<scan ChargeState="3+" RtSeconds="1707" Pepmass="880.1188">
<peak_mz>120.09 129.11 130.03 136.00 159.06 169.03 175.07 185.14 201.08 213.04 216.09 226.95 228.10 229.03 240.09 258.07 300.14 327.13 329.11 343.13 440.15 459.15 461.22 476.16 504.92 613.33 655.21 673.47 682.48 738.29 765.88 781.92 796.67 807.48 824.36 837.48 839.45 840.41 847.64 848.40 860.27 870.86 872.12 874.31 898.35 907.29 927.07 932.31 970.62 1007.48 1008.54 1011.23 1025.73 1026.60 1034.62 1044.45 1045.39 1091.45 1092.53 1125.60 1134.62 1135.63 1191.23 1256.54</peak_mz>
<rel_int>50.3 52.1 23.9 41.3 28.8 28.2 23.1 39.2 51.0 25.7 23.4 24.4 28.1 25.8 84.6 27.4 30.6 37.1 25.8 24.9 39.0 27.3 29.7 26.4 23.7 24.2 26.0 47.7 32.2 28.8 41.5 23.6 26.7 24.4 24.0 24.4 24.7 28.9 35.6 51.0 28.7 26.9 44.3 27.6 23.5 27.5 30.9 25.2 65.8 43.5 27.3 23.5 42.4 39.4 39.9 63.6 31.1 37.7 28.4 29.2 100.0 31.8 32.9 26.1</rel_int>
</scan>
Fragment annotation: 120.09 imm F | 129.11 y1-H2O | 159.06 b2 | 240.09 b3-H2O | 258.07 b3 | 461.22 y4 | 837.48 b16-H2O 2+ | 848.40 y8 | 874.31 prec-H2O 3+ | 927.07 y17 2+ | 970.62 y18 2+ | 1025.73 b20 2+ | 1034.62 y19 2+ | 1044.45 y10 | 1045.39 y10 M+1 | 1091.45 y20 2+ | 1125.60 y21-H2O 2+ | 1134.62 y21 2+ | 1191.23 y22 2+
Best match: GTVISLQSFLC[+57.0215]N[+0.9840]SDAPVGTTQVSKK [moderate, 75%]
Observed mass: 2637.335 Da

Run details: Species listed for the study: Drosophila melanogaster and Homo sapiens. The sample: strain: S2. Proteins were subjected to digestion with trypsin. Which instrument? Orbitrap Fusion. The fragment scans are low resolution (about ±0.5 m/z).